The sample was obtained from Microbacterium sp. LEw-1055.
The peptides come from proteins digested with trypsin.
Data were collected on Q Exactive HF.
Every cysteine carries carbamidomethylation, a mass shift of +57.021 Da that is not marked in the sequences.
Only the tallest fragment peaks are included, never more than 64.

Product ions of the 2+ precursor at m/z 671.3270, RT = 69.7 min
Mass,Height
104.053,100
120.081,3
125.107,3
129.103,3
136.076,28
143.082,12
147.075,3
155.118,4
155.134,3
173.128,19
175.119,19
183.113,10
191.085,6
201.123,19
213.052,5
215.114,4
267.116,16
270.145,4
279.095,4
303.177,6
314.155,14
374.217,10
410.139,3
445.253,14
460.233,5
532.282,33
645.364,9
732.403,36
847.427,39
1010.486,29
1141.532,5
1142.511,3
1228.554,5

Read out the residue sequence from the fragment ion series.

Precursor record: m/z 671.3270 | charge 2+ | neutral mass 1340.639 Da.

y fragments, read from the C-terminus, starting with one water and one proton (19.018):
y1 175.119: +156.101 = R
y? 303.177: +128.058 = perhaps Q, or A + G (order unknown)
y? 374.217: +71.040 = A
y? 445.253: +71.036 = A
y? 532.282: +87.029 = S
y? 645.364: +113.082 = L/I
y? 732.403: +87.039 = S
y? 847.427: +115.024 = D
y? 1010.486: +163.059 = Y
y? 1141.532: +131.046 = M
y? 1228.554: +87.022 = S
MH+ minus the last y ion: 113.09 = L/I

Partial sequence: LSMYDSLSAA<128.058>R. L is written for L/I.

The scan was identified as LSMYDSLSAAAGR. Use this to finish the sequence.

- AG: calculated 128.059, observed 128.058
Its calculated mass is 1340.639 Da, and the precursor gives 1340.639.

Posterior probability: 99%
What each peak is: 104.053 [M immonium], 136.076 [Y immonium], 143.082 [int(AA)], 173.128 [a2], 175.119 [y1], 183.113 [b2-H2O], 201.123 [b2], 215.114 [y2-NH3], 279.095 [int(YD)], 303.177 [y3], 314.155 [b3-H2O], 374.217 [y4], 410.139 [int(MYD)], 445.253 [y5], 532.282 [y6], 645.364 [y7], 732.403 [y8], 847.427 [y9], 1010.486 [y10], 1141.532 [y11], 1228.554 [y12]